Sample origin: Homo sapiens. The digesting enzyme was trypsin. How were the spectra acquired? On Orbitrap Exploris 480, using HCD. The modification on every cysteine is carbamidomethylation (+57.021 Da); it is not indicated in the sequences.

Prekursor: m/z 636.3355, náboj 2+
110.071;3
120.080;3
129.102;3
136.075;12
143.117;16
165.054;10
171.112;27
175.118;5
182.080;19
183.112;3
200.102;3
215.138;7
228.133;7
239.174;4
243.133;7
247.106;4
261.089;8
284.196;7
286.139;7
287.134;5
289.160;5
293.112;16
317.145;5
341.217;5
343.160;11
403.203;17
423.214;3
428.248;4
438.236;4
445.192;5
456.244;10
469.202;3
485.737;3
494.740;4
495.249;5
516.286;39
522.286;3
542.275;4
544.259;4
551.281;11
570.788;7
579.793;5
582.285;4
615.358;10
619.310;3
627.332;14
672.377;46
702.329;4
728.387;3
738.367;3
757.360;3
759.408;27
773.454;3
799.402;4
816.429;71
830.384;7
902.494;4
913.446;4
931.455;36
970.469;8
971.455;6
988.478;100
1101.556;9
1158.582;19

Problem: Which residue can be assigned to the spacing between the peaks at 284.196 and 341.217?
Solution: Between the peaks lies a gap of 57.021, matching glycine (G), for which the residue mass is 57.021.

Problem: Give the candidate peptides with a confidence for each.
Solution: LGLGDGSGVLNNR (very strong)

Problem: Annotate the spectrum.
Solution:
143.117 a2
171.112 b2
175.118 y1
228.133 int(LN)
284.196 b3
286.139 int(LGD)
289.160 y2
341.217 b4
343.160 int(GLGD)
403.203 y3
428.248 a5
438.236 b5-H2O
456.244 b5
485.737 y10-H2O²⁺
494.740 y10²⁺
495.249 b6-H2O
516.286 y4
542.275 y11-H2O²⁺
551.281 y11²⁺
570.788 y12-H2O²⁺
579.793 y12²⁺
582.285 b7-H2O
615.358 y5
627.332 precursor-H2O²⁺
672.377 y6
759.408 y7
799.402 y8-NH3
816.429 y8
913.446 y9-H2O
931.455 y9
970.469 y10-H2O
971.455 y10-NH3
988.478 y10
1101.556 y11
1158.582 y12